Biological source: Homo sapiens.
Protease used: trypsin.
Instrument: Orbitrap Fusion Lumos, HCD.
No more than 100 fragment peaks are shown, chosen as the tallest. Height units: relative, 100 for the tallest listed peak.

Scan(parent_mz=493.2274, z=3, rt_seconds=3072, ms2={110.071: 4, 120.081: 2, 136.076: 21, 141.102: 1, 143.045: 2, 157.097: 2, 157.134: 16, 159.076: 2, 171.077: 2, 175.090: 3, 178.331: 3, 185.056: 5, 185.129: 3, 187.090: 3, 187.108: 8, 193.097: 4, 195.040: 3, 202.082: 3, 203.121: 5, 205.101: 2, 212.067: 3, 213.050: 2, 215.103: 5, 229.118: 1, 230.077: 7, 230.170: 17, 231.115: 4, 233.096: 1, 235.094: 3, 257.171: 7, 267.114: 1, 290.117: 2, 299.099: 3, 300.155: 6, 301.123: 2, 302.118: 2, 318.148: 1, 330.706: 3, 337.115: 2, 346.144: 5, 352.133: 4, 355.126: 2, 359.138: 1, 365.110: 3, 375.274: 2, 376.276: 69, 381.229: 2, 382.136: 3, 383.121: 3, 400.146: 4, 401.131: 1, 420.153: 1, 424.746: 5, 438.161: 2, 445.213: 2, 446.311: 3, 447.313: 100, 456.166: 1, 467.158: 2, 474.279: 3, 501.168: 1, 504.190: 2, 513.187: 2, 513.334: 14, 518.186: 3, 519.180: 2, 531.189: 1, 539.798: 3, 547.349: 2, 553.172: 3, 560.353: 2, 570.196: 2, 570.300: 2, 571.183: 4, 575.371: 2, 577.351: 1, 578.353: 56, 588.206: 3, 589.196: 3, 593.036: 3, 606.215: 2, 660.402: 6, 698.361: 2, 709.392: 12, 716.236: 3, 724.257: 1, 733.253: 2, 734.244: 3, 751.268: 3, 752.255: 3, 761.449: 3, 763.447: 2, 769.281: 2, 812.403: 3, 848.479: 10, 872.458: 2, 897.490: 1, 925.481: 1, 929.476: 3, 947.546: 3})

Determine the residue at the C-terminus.
Residue: lysine (K).

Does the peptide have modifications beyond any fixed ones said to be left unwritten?
Yes: a TMT 6/10/11-plex tag on K11.

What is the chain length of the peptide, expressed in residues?
Residues: 11.

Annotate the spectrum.
imm. Y (136.076); a2 (202.082); internal TM-CO (205.101); b2-H2O (212.067); b2-NH3 (213.050); b2 (230.077); intact tag (230.170); internal TM (233.096); internal TMG (290.117); b3-H2O (299.099); internal MGY (352.133); y1 (376.276); b4-H2O (400.146); b4-NH3 (401.131); y2 (447.313); b5-H2O (531.189); y3 (578.353); b6-H2O (588.206); b6-NH3 (589.196); b6 (606.215); y4 (709.392); b7-H2O (751.268); b7-NH3 (752.255); b7 (769.281); y5 (872.458); y6 (929.476)

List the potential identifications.
DNSTMGYMMAK[+229.1629]
Confidence: near certain, 99%

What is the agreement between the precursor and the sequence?
The mass error is -0.7 ppm, as the calculated m/z is 493.2277.

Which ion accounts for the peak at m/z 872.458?
At m/z 872.458: y5, corresponding to the last 5 residues (YMMAK), charge 1+.